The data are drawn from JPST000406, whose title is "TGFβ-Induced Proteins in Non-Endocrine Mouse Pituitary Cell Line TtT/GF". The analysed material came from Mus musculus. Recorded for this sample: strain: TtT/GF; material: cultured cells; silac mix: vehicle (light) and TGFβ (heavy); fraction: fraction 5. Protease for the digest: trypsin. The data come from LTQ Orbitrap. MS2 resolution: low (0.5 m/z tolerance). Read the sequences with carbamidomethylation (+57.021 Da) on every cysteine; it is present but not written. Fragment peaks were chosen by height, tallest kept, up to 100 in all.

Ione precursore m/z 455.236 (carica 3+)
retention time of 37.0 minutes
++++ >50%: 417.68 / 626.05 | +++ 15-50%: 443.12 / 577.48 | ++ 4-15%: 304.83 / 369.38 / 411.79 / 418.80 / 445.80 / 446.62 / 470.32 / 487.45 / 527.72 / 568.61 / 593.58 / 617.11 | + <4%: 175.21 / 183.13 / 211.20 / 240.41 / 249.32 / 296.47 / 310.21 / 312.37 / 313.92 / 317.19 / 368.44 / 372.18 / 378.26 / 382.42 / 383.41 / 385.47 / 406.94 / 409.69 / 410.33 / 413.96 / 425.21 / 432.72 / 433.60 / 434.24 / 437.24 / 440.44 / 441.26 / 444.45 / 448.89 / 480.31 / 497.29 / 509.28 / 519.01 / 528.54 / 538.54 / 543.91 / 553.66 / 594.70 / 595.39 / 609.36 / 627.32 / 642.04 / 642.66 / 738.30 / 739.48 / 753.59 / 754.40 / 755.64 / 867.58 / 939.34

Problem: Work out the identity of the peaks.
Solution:
- y(4), 497.29
- y(7)(2+) +AEE, 413.96
- y(8)(2+) +L, 470.32
- y(9)(2+) +D, 527.72
- y(10)(2+) +V, 577.48
- y(11)(3+) +P, 417.68
- b(4), 425.21
- b(6) +LA, 609.36
- y(11)-18(3+), 411.79
- y(11)(2+) or y(5), 626.05

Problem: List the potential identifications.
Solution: LPVDLAEEQGHR (very strong, 99%)

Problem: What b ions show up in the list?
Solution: b4 and b6.

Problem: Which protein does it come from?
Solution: Cyclin-dependent kinase 4 inhibitor B (Cdkn2b, P55271), residues 107 to 118 (other genes whose proteins hold it: 1).

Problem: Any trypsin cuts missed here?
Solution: None.

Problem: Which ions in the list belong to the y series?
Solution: y4, y7, y8, y9, y10 and y11.